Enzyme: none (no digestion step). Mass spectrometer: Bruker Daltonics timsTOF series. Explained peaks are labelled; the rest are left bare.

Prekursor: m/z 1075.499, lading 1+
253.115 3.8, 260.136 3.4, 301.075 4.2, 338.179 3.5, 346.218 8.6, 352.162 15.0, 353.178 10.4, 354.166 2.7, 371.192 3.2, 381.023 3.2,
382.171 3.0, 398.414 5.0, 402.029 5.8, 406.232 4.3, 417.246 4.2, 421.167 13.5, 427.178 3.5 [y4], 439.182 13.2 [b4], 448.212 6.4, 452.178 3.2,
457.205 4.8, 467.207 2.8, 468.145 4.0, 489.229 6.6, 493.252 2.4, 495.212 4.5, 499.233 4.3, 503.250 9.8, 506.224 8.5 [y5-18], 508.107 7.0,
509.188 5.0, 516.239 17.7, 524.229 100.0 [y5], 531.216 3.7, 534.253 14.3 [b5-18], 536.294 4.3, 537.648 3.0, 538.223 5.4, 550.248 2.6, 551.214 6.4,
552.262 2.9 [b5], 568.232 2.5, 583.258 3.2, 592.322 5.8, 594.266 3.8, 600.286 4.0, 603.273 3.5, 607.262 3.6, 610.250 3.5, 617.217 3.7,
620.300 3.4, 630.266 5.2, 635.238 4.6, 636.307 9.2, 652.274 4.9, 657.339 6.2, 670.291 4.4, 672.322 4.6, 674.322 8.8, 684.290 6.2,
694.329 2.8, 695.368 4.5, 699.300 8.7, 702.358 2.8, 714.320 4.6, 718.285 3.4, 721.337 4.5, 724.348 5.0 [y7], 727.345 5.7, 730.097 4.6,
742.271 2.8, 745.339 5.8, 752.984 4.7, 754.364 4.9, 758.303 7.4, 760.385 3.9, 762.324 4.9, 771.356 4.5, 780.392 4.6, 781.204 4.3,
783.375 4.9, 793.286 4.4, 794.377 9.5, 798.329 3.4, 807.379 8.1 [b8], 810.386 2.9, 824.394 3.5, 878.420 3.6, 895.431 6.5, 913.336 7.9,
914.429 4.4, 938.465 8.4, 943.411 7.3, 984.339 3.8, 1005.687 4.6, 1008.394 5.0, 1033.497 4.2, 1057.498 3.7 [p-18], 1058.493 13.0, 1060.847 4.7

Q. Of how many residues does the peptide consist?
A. Residues: 10.

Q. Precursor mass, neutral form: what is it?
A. Neutral mass = 1 × (m/z − 1.00728) = 1074.492 Da.

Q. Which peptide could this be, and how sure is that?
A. {"STYSLPASSY": 0.90}

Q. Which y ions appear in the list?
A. y4, y5 and y7.

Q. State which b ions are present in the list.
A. b4, b5 and b8.